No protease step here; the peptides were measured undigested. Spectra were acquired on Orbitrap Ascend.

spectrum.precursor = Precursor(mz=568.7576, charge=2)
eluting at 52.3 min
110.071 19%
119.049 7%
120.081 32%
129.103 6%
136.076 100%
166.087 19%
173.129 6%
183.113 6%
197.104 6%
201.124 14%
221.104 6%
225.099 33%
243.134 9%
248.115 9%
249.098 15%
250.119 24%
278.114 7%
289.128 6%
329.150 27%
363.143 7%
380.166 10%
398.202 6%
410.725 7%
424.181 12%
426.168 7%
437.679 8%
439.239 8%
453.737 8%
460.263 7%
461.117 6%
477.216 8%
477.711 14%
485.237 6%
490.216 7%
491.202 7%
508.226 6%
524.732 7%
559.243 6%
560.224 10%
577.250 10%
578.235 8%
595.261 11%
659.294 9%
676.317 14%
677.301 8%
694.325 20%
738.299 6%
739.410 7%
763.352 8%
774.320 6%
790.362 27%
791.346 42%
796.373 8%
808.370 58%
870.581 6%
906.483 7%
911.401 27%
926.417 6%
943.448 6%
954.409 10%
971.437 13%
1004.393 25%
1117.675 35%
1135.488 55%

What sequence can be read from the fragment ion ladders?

The precursor's neutral mass is 1135.501 Da, given m/z 568.7576 and charge 2+.

b-ion ladder, read starting at the N-terminus, from a single proton (1.007):
b ion 380.166: +379.159 = an open gap
b ion 508.226: +128.060 = Q
b ion 595.261: +87.035 = S
b ion 694.325: +99.064 = V
b ion 808.370: +114.045 = N
b ion 971.437: +163.067 = Y
Last b -> MH+ - H2O (whole peptide): 147.06 = F

So far the sequence reads <gap 379.159>QSVNYF, with masses in place of the unread parts.

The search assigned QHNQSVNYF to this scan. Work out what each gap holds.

QHN weighs 379.160, for the gap of 379.159.
The whole peptide comes to 1135.505 Da, against 1135.501 measured.

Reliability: 90%
Peaks accounted for: [(110.07, "imm H"), (120.08, "imm F"), (136.08, "imm Y"), (166.09, "y1"), (248.12, "b2-H2O"), (249.10, "b2-NH3"), (250.12, "NY-CO internal"), (278.11, "NY internal"), (289.13, "b5-H2O(2+)"), (329.15, "y2"), (363.14, "b3-NH3"), (380.17, "b3"), (426.17, "y3-NH3"), (477.22, "b8-H2O(2+)"), (477.71, "b8-NH3(2+)"), (490.22, "b4-H2O"), (491.20, "b4-NH3"), (508.23, "b4"), (577.25, "b5-H2O"), (578.24, "b5-NH3"), (595.26, "b5"), (676.32, "b6-H2O"), (677.30, "b6-NH3"), (694.33, "b6"), (790.36, "b7-H2O"), (791.35, "b7-NH3"), (808.37, "b7"), (954.41, "b8-NH3"), (971.44, "b8")]